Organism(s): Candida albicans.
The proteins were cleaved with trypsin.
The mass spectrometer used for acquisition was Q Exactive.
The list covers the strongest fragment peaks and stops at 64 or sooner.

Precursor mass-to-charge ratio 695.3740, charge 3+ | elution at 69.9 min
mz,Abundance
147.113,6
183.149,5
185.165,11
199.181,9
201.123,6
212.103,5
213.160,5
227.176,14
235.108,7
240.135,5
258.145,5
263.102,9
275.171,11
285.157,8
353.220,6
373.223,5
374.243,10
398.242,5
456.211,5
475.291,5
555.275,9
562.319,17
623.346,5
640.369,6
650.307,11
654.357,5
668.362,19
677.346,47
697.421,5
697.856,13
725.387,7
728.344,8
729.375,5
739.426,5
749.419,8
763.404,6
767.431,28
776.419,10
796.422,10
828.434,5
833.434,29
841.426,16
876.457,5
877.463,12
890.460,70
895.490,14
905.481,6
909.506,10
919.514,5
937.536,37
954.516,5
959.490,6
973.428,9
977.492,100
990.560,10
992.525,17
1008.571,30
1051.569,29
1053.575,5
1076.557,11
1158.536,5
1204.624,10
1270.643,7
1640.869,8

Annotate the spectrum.
y1 +K 147.113, y3 +GA 275.171, y4 +V 374.243, y5 +T 475.291, y6 +S 562.319, y7 +D 677.346, y8 +V 776.419, y9 +G 833.434, y10 +G 890.460, y11 +S 977.492, y12 +V 1076.557, y14 +GA 1204.624, b2 +LV 213.160, b7 668.362, b8 +V 767.431, b10 +IG 937.536, b11 +A 1008.571, y2-NH3 201.123, y3-NH3 258.145, y11-H2O 959.490, b8-H2O 749.419, b11-H2O 990.560, a2 185.165, a7 640.369

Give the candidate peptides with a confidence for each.
LVGPTAEVIGAVSGGVDSTVGAK
Match probability: 90%

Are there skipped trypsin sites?
None.

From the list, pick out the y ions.
y1, y3, y4, y5, y6, y7, y8, y9, y10, y11, y12 and y14.

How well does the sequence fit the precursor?
m/z (calc) = 695.3793; error = -7.6 ppm.

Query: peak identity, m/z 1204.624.
The ion at m/z 1204.624 is y14, corresponding to the last 14 residues (GAVSGGVDSTVGAK), charge 1+.